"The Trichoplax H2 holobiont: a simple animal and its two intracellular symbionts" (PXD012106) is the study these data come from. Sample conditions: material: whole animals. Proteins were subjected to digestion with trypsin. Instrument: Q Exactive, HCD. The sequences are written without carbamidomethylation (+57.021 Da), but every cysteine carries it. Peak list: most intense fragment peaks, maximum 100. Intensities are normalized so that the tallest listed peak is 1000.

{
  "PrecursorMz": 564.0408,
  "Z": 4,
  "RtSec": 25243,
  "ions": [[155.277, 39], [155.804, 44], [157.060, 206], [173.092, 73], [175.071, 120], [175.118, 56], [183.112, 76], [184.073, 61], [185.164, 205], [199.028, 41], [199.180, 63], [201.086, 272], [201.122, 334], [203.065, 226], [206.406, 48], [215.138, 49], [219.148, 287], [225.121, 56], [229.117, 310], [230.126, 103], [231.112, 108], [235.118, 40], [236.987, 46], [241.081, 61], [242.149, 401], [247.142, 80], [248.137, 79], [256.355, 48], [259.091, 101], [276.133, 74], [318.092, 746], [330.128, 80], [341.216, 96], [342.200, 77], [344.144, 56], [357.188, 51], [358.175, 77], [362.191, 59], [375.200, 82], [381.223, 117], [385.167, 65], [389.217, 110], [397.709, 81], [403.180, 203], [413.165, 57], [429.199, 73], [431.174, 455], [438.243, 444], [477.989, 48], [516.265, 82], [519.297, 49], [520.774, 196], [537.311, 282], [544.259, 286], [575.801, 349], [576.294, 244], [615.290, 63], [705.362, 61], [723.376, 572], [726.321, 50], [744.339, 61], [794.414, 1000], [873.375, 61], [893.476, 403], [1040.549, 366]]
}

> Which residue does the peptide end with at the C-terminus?
K, lysine.

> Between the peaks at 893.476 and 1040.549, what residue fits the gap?
The gap comes to 147.073. The residue that fits is phenylalanine (F), residue mass 147.068.

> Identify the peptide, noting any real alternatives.
#1 SDDLIAEEVIQFVAGEVGPHK: 99%

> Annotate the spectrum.
173.09 is internal AE-CO, 175.07 is a2, 201.09 is internal AE, 201.12 is internal DL-CO, 203.07 is b2, 219.15 is internal FV-CO, 229.12 is internal DL, 235.12 is internal PH, 241.08 is internal EE-H2O, 242.15 is internal IQ, 247.14 is internal FV, 248.14 is internal QF-CO, 259.09 is internal EE, 276.13 is internal QF, 318.09 is b3, 330.13 is internal AEE, 341.22 is internal VIQ, 342.20 is internal DLI, 344.14 is internal DDL, 362.19 is y7 2+, 375.20 is internal QFV, 381.22 is y3, 389.22 is internal IQF, 397.71 is y8 2+, 403.18 is a4, 413.17 is b4-H2O, 431.17 is b4, 438.24 is y4, 516.27 is a5, 520.77 is y10 2+, 537.31 is y5, 544.26 is b5, 575.80 is y11-H2O 2+, 576.29 is y11-NH3 2+, 615.29 is b6, 705.36 is y7-H2O, 723.38 is y7, 726.32 is b7-H2O, 744.34 is b7, 794.41 is y8, 873.38 is b8, 893.48 is y9, 1040.55 is y10

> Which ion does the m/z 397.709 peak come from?
The peak at m/z 397.709 is the ion y8 2+, which here means the last 8 residues (AGEVGPHK), charge 2+.

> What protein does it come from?
Luciferin 4-monooxygenase (TRIADDRAFT_56199, B3RXG4, Trichoplax adhaerens), residues 438 to 458.

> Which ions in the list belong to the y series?
y3, y4, y5, y7, y8, y9 and y10.